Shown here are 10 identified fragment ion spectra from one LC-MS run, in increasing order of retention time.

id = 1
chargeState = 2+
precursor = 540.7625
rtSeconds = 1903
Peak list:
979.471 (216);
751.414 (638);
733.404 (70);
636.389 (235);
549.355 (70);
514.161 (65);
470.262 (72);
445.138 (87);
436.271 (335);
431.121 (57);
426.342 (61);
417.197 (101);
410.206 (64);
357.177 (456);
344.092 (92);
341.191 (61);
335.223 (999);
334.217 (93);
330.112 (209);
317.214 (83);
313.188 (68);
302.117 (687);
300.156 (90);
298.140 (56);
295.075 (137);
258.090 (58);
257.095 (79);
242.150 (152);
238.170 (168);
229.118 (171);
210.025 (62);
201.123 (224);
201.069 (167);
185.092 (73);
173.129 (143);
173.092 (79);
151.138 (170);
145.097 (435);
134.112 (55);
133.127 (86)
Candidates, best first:
1) TC[+125.0477]DSITPSK[+4.0251] - highly likely, 90%
Ions assigned: y1-H2O+ at 133.127, y1-NH3+ at 134.112, y1+ at 151.138, internal-SI-CO at 173.129, internal-PS at 185.092, internal-SI at 201.123, y2+ at 238.170, a2+ at 302.117, y3-H2O+ at 317.214, b2+ at 330.112, y3+ at 335.223, internal-C[+125.0477]D at 344.092, internal-DSIT at 417.197, internal-C[+125.0477]DS at 431.121, y4+ at 436.271, b3+ at 445.138, b4-H2O+ at 514.161, y5+ at 549.355, y6+ at 636.389, y7-H2O+ at 733.404, y7+ at 751.414, y8+ at 979.471

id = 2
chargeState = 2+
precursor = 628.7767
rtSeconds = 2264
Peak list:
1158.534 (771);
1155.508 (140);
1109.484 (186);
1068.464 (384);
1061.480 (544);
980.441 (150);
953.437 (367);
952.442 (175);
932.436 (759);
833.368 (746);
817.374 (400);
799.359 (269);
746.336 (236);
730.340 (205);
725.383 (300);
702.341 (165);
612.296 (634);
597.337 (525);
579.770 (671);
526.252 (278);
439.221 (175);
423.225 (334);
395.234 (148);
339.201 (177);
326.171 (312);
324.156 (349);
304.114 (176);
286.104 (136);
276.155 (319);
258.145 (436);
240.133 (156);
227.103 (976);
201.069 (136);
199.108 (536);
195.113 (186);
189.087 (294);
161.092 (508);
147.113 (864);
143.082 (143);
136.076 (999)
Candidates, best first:
1) TSDC[+125.0477]IGSEGMK[+4.0251] - highly likely, 90%
Ions assigned: a2+ at 161.092, b2+ at 189.087, internal-IGS-H2O at 240.133, internal-IGS at 258.145, b3-H2O+ at 286.104, b3+ at 304.114, y3+ at 339.201, y6+ at 612.296, y7+ at 725.383, y8+ at 953.437, y9+ at 1068.464, y10+ at 1155.508

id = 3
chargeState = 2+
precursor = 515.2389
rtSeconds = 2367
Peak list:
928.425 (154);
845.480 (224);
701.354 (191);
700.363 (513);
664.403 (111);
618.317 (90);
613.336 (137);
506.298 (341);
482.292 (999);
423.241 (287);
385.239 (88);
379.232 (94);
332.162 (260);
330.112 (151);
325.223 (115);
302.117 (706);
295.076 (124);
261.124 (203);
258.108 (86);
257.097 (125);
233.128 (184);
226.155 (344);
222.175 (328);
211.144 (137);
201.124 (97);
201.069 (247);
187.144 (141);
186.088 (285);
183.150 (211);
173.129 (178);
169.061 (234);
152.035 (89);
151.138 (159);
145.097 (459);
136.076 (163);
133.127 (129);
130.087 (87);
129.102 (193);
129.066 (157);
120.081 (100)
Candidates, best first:
1) TC[+125.0477]SMPYAK[+4.0251] - highly likely, 90%
Ions assigned: y1-H2O+ at 133.127, immonium Y at 136.076, y1+ at 151.138, y2+ at 222.175, a2+ at 302.117, b2+ at 330.112, internal-PYA at 332.162, y3+ at 385.239, y4+ at 482.292, y5+ at 613.336, y6+ at 700.363, y7+ at 928.425

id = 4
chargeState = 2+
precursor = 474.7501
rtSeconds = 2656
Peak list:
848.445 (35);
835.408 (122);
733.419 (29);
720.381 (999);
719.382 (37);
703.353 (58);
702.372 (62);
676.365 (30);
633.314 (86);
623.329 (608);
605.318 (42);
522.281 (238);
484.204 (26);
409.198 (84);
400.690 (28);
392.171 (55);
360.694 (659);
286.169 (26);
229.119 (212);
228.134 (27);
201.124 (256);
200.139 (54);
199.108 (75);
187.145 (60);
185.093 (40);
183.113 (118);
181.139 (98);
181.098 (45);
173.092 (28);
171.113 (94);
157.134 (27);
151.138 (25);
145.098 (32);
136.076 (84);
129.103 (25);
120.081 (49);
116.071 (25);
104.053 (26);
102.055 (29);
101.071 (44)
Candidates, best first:
1) IDPTLC[+125.0477]R[+6.0201] - highly likely, 90%
Ions assigned: internal-PT-CO at 171.113, internal-PT-H2O at 181.098, y1+ at 181.139, internal-PT at 199.108, a2+ at 201.124, b2+ at 229.119, y5++ at 360.694, y2-NH3+ at 392.171, y2+ at 409.198, y3+ at 522.281, y4-H2O+ at 605.318, y4+ at 623.329, y5-H2O+ at 702.372, y5-NH3+ at 703.353, y5+ at 720.381, y6+ at 835.408

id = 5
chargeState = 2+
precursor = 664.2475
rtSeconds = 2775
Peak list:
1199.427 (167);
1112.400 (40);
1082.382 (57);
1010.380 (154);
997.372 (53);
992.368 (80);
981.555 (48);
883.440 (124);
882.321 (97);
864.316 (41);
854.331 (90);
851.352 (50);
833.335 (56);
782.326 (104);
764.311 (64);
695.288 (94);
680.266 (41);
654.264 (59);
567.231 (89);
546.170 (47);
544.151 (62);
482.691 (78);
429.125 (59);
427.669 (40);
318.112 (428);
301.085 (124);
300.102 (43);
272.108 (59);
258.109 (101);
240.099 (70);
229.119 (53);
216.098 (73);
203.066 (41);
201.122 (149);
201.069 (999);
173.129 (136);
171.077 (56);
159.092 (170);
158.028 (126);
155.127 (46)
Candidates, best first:
1) GASDK[+8.0142]C[+125.0477]SC[+125.0477]C[+125.0477]A - highly likely, 90%
Ions assigned: b3+ at 216.098, y2-H2O+ at 300.102, y2+ at 318.112, internal-C[+125.0477]SC[+125.0477] at 544.151, y3+ at 546.170, internal-SDK[+8.0142]C[+125.0477] at 567.231, internal-K[+8.0142]C[+125.0477]SC[+125.0477] at 680.266, b6+ at 695.288, b7-H2O+ at 764.311, b7+ at 782.326, b8-H2O+ at 992.368, y6+ at 997.372, b8+ at 1010.380, y7+ at 1112.400, y8+ at 1199.427

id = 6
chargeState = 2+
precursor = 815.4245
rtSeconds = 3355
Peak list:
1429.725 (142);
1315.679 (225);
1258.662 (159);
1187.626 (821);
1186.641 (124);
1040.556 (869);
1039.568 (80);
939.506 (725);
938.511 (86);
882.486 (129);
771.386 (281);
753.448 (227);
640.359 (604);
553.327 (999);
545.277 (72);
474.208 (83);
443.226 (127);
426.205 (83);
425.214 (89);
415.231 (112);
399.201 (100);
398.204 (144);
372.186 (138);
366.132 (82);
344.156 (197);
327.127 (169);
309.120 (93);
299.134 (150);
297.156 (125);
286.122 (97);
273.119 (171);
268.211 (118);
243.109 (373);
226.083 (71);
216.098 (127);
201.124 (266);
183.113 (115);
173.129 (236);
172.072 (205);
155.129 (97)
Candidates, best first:
1) VTNGAFTGEISPGMIK(+8.01) - almost certain, 99%
Explained intensity: 82%
Ions assigned: y1+ at 155.129, internal-NG at 172.072, a2+ at 173.129, b2-H2O+ at 183.113, b2+ at 201.124, internal-TN at 216.098, internal-NGA at 243.109, y2+ at 268.211, internal-TNG at 273.119, internal-PGM at 286.122, b3-H2O+ at 297.156, internal-TNGA at 344.156, b4+ at 372.186, a5+ at 415.231, b5-H2O+ at 425.214, b5+ at 443.226, y5+ at 553.327, y6+ at 640.359, y7+ at 753.448, y8+ at 882.486, y9+ at 939.506, y10+ at 1040.556, y11+ at 1187.626, y12+ at 1258.662, y13+ at 1315.679, y14+ at 1429.725

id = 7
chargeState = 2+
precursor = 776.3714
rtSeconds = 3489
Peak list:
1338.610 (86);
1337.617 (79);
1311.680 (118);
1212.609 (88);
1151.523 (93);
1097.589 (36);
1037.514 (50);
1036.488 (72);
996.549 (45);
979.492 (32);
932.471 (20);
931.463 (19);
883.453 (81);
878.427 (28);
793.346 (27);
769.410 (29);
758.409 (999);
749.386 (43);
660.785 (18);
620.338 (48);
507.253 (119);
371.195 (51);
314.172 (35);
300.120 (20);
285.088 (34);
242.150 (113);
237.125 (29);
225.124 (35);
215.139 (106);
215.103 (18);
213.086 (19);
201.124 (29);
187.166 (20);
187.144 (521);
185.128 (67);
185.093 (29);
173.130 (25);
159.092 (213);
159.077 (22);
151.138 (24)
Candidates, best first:
1) TIWDGTEEIC[+125.0477]QK[+4.0251] - highly likely, 90%
Ions assigned: y1+ at 151.138, immonium W at 159.092, a2+ at 187.144, b2+ at 215.139, y3+ at 507.253, y4+ at 620.338, y10-NH3++ at 660.785, y5+ at 749.386, y6+ at 878.427, y8+ at 1036.488, y9+ at 1151.523, y10+ at 1337.617, y10+ iso1 at 1338.610

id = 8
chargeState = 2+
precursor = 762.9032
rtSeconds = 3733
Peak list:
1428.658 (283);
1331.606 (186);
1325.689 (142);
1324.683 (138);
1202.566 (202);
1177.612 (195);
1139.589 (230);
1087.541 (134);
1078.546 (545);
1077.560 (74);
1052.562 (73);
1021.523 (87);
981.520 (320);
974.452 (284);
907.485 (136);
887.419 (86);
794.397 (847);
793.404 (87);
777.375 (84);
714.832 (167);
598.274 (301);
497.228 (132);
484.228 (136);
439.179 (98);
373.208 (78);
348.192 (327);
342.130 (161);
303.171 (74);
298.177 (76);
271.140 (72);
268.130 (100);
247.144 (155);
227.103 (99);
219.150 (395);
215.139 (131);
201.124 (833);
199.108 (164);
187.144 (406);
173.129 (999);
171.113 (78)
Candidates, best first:
1) TVFVGNLPVTC[+125.0477]NK[+8.0142] - highly likely, 90%
Ions assigned: a2+ at 173.129, b2+ at 201.124, internal-VF-CO at 219.150, internal-VF at 247.144, internal-VGN at 271.140, internal-PVT at 298.177, b3+ at 348.192, y3+ at 497.228, y4+ at 598.274, y6-NH3+ at 777.375, y6+ at 794.397, y7+ at 907.485, y8+ at 1021.523, y9+ at 1078.546, y10+ at 1177.612, y11+ at 1324.683, y11+ iso1 at 1325.689

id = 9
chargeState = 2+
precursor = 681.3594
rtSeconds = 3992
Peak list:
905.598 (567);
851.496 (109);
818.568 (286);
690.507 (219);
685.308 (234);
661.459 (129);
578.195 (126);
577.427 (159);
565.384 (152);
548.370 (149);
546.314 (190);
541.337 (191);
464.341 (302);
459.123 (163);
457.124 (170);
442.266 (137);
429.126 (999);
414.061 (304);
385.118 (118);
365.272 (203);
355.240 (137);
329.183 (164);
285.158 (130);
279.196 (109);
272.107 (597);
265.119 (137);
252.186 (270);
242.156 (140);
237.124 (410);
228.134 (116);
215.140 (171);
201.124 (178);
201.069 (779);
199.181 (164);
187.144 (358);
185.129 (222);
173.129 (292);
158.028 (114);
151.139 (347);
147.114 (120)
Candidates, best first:
1) C[+125.0477]C[+125.0477]SGAIIVLTK[+4.0251] - highly likely, 90%
Ions assigned: y1+ at 151.139, internal-AI at 185.129, internal-LT-CO at 187.144, a1+ at 201.069, internal-LT at 215.140, y2+ at 252.186, internal-SGAI at 329.183, y3+ at 365.272, a2+ at 429.126, b2+ at 457.124, y4+ at 464.341, y5+ at 577.427, y6+ at 690.507, y8+ at 818.568, y9+ at 905.598

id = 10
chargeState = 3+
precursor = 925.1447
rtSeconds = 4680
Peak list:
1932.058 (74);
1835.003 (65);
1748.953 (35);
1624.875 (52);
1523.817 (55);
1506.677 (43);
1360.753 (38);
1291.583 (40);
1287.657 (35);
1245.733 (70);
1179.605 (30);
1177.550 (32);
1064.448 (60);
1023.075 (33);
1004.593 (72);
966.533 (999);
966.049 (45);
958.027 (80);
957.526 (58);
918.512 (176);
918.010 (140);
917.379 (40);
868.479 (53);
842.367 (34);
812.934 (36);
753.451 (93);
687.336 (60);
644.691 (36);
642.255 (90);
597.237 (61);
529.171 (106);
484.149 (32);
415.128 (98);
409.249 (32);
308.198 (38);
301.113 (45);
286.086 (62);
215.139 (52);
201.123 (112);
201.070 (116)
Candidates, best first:
1) TVC[+125.0477]GENLPPLTYDQLK[+8.0142]DLNLLDR[+10.0083] - highly likely, 90%
Ions assigned: b2+ at 201.123, internal-LT at 215.139, internal-C[+125.0477]G at 286.086, internal-GEN at 301.113, internal-LPP at 308.198, internal-PPLT at 409.249, internal-C[+125.0477]GE at 415.128, internal-C[+125.0477]GEN at 529.171, b5-H2O+ at 597.237, internal-PPLTYD at 687.336, y6+ at 753.451, y13++ at 812.934, b7+ at 842.367, y7+ at 868.479, y15++ at 918.010, y15++ iso1 at 918.512, y16-H2O++ at 957.526, y16-NH3++ at 958.027, y16++ at 966.533, y8+ at 1004.593, y17++ at 1023.075, y10+ at 1245.733, y11+ at 1360.753, y12+ at 1523.817, y13+ at 1624.875, y15+ at 1835.003, y16+ at 1932.058

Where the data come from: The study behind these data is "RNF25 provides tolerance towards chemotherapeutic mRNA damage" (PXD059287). Organism(s): Homo sapiens. The study asks how cells tolerate RNA damage caused by the chemotherapeutic nucleoside analogue azacytidine, and identifies RNF25 as a resistance factor and GCN1/GCN2 as mediators of the integrated stress response. Triple-SILAC-labelled HAP1 cells of different genotypes (control AAVS, RNF25, GCN1 or GCN2 knockout) were treated with cytidine or azacytidine for 4 hours. Labels were pooled, and ubiquitylome (diGly) and phosphoproteome enrichments were analysed. SILAC HAP1 lysates (RIPA, 500 mM NaCl, sonication) pooled 1:1:1, acetone precipitated, trypsin digested; diGly antibody or TiO2 enrichment, SCX fractionation, StageTips; nanoLC C18 55 cm, DDA top15 HCD on Orbitrap. Experimental condition: strain: HAP1; material: cells; dose: 5 µM; time: 4 hours; extract: diGly (ubiquitin remnant) peptide enrichment. Digestion of the proteins employed trypsin. Note that the data were acquired on Q Exactive Plus with HCD fragmentation.